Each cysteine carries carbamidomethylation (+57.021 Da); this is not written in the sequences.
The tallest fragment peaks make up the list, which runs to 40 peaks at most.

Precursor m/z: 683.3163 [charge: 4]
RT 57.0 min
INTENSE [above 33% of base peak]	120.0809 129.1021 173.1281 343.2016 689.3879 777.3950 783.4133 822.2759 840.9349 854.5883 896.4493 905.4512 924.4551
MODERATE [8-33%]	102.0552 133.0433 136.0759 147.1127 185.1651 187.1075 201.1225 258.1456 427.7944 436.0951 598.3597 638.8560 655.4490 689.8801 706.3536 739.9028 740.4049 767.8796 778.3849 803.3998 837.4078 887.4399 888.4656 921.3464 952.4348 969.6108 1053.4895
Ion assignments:
  147.1127 y1 +K
  655.4490 y6
  854.5883 y8 +AK
  427.7944 y8 2+
  969.6108 y9 +N(deam)
  638.8560 y11 2+ +CF
  689.3879 y12 2+ +T
  739.9028 y13 2+ +T
  783.4133 y14 2+ +S
  840.9349 y15 2+ +D
  905.4512 y16 2+ +E
  201.1225 b2 +SL
  258.1456 b3 +G
  822.2759 b7
  921.3464 b8 +V
  129.1021 y1-H2O
  896.4493 y16-H2O 2+
  173.1281 a2
  436.0951 internal CCD
  102.0552 imm E
  120.0809 imm F
  133.0433 imm C(cam)
  740.4049 y13 2+ M+1
Interpretation: SLGECCDVEDSTTCFN(deam)AKGPLLKK (confidence 99%)
Elemental formula: C113H184N30O42S3; Calculated mass: 2729.2347 Da; Explained intensity: 65%; Source protein: Vitamin D-binding protein (GC, P02774); Protein positions: 371-394; Neutral mass: 2729.236 Da

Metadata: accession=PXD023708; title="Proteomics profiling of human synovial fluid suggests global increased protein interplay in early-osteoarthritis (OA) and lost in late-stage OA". Sample organism: Homo sapiens. Sample conditions: material: synovial fluid; clinical group: knee osteoarthritis. Proteolysis: trypsin. The spectra come from Q Exactive HF-X, and fragmentation was by HCD.